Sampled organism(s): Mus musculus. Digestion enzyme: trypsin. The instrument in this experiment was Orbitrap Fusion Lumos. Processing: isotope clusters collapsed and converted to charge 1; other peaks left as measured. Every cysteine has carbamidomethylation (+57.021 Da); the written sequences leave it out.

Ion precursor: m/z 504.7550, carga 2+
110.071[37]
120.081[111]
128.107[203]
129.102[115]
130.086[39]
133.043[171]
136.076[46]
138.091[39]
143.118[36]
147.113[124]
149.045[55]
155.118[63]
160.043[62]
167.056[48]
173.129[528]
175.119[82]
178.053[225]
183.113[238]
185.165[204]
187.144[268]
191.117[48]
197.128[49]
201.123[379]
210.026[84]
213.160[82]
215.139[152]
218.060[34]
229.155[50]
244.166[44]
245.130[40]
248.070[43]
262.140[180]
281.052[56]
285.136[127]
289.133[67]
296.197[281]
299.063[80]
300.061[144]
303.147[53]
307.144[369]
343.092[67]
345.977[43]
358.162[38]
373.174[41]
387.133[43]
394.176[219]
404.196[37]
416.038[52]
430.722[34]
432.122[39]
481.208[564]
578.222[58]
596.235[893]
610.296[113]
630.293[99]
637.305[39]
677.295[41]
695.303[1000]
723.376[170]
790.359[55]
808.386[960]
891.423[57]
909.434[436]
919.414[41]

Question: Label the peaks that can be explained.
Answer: 695.303 -> y6 | 808.386 -> y7 | 596.235 -> y5 | 481.208 -> y4 | 173.129 -> a2 | 909.434 -> y8 | 201.123 -> b2 | 307.144 -> y2 | 296.197 -> b3-H2O | 187.144 -> int TL-CO | 183.113 -> b2-H2O | 394.176 -> y3 | 185.165 -> int LV-CO | 133.043 -> C(cam) immonium | 215.139 -> int TL | 147.113 -> y1 | 129.102 -> y1-H2O | 213.160 -> int LV | 289.133 -> y2-H2O | 578.222 -> y5-H2O | 891.423 -> y8-H2O | 197.128 -> int TL-H2O | 248.070 -> int SC | 677.295 -> y6-H2O | 130.086 -> y1-NH3

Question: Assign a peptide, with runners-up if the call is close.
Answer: VTLVDSSCK (prob. 0.99)

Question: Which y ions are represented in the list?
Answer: y1, y2, y3, y4, y5, y6, y7 and y8.

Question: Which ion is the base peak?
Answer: The signal at m/z 695.303 is annotated y6: the last 6 residues (VDSSCK), charge 1+.

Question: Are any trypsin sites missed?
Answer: No site was missed.